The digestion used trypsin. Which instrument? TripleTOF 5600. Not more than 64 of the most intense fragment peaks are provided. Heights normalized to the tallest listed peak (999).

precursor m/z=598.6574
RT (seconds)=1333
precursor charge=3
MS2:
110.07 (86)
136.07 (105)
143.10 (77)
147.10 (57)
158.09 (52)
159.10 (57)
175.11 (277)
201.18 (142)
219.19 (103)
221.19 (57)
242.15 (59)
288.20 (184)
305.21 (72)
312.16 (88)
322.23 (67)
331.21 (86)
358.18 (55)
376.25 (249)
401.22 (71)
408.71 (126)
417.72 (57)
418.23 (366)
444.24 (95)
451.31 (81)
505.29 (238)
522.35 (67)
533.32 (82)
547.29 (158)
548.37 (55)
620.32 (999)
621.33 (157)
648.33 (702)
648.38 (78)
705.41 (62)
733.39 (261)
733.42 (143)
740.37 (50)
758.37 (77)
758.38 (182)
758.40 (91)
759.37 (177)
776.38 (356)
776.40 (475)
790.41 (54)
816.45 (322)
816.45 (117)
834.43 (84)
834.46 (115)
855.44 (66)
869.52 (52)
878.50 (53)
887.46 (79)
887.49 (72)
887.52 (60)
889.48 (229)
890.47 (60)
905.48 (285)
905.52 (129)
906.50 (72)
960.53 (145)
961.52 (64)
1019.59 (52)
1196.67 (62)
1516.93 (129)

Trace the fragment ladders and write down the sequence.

Precursor m/z 598.6574, charge 3+, neutral mass 1792.950 Da.

y series, C-terminal end first, starting from the mass of water plus a proton (19.018):
y(n) 331.21: +312.19 = perhaps R + R
y(n) 418.23: +87.02 = S
y(n) 547.29: +129.06 = E
y(n) 648.33: +101.04 = T
y(n) 776.38: +128.05 = Q
y(n) 889.48: +113.10 = L/I
End of the y ladder to MH+: 904.48 = a gap (residues unknown)

The b ions, taken from the N-terminus, build up from a proton (1.007):
b1 376.25: +375.24 = A with the terminal +304.21
b2 505.29: +129.04 = E
b3 620.32: +115.03 = D
b4 733.39: +113.07 = L/I
b6 905.48: +172.09 = maybe A + T; order not shown

Sequence with mass gaps: (+304.21)-AEDL{172.09}LQTES{312.19}. Leu and Ile weigh the same, so both are written L.

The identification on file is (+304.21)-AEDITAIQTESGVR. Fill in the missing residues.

172.09: TA, 172.085 by calculation
312.19: GVR, 312.191 by calculation
The whole peptide comes to 1792.947 Da, against 1792.950 measured.

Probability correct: 99%
Ion assignments: b3 = 620.32, y6 = 648.33, y4 = 418.23, y7 = 776.38, b5-H2O = 816.45, b6 = 905.48, b4 = 733.39, b1 = 376.25, b2 = 505.29, y8 = 889.48, y7-H2O = 758.38, y7-NH3 = 759.37, y5 = 547.29, b5 = 834.46, y3 = 331.21, b6-H2O = 887.49, y4-NH3 = 401.22, a4 = 705.41, internal-IQ = 242.15